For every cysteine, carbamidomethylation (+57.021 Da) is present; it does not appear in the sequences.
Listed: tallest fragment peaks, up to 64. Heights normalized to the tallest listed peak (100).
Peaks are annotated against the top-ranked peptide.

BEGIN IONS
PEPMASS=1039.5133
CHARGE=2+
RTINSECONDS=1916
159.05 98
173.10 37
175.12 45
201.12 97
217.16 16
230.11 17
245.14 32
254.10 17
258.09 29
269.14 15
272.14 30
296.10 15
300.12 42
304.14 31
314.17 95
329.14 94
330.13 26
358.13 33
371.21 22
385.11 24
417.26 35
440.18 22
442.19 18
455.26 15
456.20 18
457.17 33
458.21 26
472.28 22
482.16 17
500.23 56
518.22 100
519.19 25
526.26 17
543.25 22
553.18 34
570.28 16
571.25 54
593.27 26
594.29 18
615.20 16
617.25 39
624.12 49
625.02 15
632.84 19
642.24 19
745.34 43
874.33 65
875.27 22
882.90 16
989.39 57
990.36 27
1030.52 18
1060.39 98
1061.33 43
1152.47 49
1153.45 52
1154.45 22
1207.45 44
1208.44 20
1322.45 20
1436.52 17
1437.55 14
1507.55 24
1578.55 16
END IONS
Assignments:
m/z 518.22: y4
m/z 159.05: W immonium
m/z 1060.39: y9
m/z 201.12: b2
m/z 314.17: b3
m/z 874.33: y7
m/z 989.39: y8
m/z 500.23: b4
m/z 571.25: b5
m/z 175.12: y1
m/z 1207.45: y10
m/z 1061.33: y9 isotope
m/z 745.34: y6
m/z 617.25: y5
m/z 173.10: a2
m/z 417.26: y3
m/z 553.18: b5-H2O
m/z 304.14: y2
m/z 990.36: y8 isotope
m/z 519.19: y4 isotope
m/z 1507.55: y13
m/z 472.28: a4
m/z 543.25: a5
m/z 875.27: y7 isotope
m/z 1208.44: y10 isotope
m/z 1322.45: y11
m/z 642.24: b6
m/z 1030.52: prec-H2O++
m/z 1436.52: y12
m/z 482.16: b4-H2O
m/z 1578.55: y14
m/z 882.90: y15++
m/z 296.10: b3-H2O
m/z 1437.55: y12 isotope
Best candidate: SLLWAANDFADEQVTLER
Confidence: 99%
Formula: C92H140N24O31
Calculated monoisotopic mass: 2077.0116 Da
Matched intensity: 63%
Bond coverage: 16 of 17
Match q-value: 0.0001
Stretches of unproven order: S1-L2

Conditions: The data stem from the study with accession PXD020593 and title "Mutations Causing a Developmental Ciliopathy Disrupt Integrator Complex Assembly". The study covers Drosophila melanogaster and Homo sapiens. Protease used: trypsin. Acquisition instrument: Orbitrap Fusion. MS2 resolution: low (0.5 m/z tolerance).